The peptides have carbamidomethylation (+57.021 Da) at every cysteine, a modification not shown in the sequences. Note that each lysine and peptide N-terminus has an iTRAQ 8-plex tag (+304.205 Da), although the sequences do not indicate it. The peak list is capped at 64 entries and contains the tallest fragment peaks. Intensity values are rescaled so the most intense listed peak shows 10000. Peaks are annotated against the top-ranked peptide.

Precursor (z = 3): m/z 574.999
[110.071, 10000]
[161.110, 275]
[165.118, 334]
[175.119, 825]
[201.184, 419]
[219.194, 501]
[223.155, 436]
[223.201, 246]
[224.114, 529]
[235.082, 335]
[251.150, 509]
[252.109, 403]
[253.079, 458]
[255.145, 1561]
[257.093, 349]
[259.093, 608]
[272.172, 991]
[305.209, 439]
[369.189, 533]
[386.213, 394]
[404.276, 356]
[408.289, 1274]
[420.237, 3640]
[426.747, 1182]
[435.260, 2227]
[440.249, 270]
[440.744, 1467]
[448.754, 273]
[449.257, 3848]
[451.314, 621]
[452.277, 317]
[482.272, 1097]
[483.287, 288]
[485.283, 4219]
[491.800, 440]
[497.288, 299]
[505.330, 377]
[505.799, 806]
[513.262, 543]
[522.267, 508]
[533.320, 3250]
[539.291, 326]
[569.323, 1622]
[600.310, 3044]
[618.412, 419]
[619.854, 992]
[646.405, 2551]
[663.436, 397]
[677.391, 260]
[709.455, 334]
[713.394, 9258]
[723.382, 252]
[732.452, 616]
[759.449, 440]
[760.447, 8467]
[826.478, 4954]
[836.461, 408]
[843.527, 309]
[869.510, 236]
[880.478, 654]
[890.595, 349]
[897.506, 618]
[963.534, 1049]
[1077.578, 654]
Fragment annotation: 175.119 = y1 +R, 272.172 = y2 +P, 386.213 = y3 +N, 485.283 = y4 +V, 600.310 = y5 +D, 713.394 = y6 +L, 826.478 = y7 +L, 963.534 = y8 +H, 482.272 = y8++, 1077.578 = y9 +N, 539.291 = y9++, 420.237 = b1 +D, 533.320 = b2 +L, 646.405 = b3 +L, 760.447 = b4 +N, 897.506 = b5 +H, 449.257 = b5++, 505.799 = b6++ +L, 619.854 = b8++ +LD, 255.145 = y2-NH3, 369.189 = y3-NH3, 880.478 = b5-NH3, 440.249 = b5-H2O++, 440.744 = b5-NH3++, 497.288 = b6-NH3++, 505.330 = a2, 618.412 = a3, 732.452 = a4, 869.510 = a5, 569.323 = parent-NH3+++, 223.155 = int. HL-CO, 224.114 = int. NH-CO, 251.150 = int. HL, 252.109 = int. NH, 110.071 = imm(H), 305.209 = intact tag
Peptide call: DLLNHLLDVNPR
Reliability: confident, 99%
Other candidates: none
Modifications: only the fixed ones
Share of listed intensity explained: 83%
Bonds covered: 11 of 11
Organism: Phaeodactylum tricornutum
Order not fixed by the main ion series: none

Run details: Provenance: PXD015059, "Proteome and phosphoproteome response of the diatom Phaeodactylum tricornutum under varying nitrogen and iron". The sample analysed here came from Phaeodactylum tricornutum. Sample details: material: cells. Proteins were subjected to digestion with trypsin. The mass spectrometer used for acquisition was LTQ Orbitrap Velos.